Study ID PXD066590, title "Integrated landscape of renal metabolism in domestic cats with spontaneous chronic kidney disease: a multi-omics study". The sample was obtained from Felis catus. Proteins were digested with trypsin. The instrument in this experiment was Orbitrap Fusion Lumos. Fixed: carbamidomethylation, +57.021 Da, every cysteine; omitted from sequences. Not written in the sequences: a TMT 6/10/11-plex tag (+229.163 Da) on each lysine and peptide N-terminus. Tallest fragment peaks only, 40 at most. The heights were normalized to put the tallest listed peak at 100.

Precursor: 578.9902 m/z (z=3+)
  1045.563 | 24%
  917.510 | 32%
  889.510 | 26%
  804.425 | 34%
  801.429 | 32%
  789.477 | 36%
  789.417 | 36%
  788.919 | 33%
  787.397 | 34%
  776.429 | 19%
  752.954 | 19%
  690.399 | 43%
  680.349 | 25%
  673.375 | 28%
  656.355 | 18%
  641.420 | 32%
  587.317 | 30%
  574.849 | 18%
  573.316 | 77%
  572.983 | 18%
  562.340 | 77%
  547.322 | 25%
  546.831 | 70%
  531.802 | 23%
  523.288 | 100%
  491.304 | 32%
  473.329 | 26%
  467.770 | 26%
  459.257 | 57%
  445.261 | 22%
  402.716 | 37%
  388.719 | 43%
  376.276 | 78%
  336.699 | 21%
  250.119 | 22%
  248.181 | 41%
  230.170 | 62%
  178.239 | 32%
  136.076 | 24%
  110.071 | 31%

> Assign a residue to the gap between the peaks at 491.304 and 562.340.
The separation is 71.036, consistent with alanine (A) at residue mass 71.037.

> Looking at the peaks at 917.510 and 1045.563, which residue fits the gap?
That is a gap of 128.053, so it matches glutamine (Q) (residue mass 128.059).

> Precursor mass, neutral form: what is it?
Taking the proton mass 1.00728 off the m/z and then multiplying by 3 gives 1733.949 Da.

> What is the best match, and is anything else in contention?
RAESMLQQADK
Estimated confidence: 0.99

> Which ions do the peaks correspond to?
230.170 is cleaved tag, 336.699 is y4-H2O++, 376.276 is y1+, 402.716 is b5++, 459.257 is b6++, 491.304 is y2+, 523.288 is b7++, 562.340 is y3+, 572.983 is p-H2O+++, 573.316 is p-NH3+++, 587.317 is b8++, 656.355 is b4-NH3+, 680.349 is b10++, 690.399 is y4+, 776.429 is a5+, 787.397 is b5-NH3+, 801.429 is y5-NH3+, 804.425 is b5+, 889.510 is a6+, 917.510 is b6+, 1045.563 is b7+

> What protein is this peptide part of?
Plastin-3 (PLS3, A0ABI7VY50), residues 345 to 355.

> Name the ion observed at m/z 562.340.
The peak at m/z 562.340 is the ion y3+, which here means the last 3 residues (ADK), charge 1+.

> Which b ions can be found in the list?
b5, b6, b7, b8 and b10.